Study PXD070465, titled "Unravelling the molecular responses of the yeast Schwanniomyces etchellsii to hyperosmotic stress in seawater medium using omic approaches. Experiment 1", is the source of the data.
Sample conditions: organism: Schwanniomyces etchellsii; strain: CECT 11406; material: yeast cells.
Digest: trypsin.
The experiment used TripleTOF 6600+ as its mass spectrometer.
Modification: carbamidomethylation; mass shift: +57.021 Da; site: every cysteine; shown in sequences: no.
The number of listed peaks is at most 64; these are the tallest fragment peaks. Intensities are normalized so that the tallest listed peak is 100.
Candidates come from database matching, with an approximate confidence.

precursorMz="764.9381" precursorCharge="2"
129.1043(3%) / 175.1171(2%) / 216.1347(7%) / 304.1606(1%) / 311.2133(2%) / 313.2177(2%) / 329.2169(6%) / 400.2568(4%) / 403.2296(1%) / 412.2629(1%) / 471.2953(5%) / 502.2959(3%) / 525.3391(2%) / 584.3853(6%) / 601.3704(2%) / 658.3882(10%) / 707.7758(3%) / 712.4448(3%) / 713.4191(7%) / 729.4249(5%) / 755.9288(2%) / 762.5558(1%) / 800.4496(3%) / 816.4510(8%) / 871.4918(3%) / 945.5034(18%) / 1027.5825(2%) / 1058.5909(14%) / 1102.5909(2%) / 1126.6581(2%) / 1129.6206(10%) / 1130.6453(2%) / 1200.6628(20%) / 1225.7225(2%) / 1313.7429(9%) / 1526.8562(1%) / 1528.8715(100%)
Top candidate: SKIAALESAGVVVER
Reliability: very high, 99%
Elemental formula: C66H117N19O22
Calculated mass: 1527.8621 Da
Precursor mass error: -0.3 ppm
Share of listed intensity explained: 93%
Bonds covered: 13 of 14
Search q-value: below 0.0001
Residues whose order the peaks leave open: S1-K2
Peak identities:
- precursor, 1528.87
- y12, 1200.66
- y9, 945.50
- y10, 1058.59
- y11, 1129.62
- y6, 658.39
- y13, 1313.74
- y8, 816.45
- b7, 713.42
- b2, 216.13
- b6, 584.39
- b3, 329.22
- b5, 471.30
- y7, 729.42
- b4, 400.26
- b8, 800.45
- y4, 502.30
- b9, 871.49
- precursor-18^2, 755.93
- y1, 175.12
- y5, 601.37
- b11, 1027.58
- b12, 1126.66
- b3-18, 311.21
- b13, 1225.72
- y2, 304.16
- y3, 403.23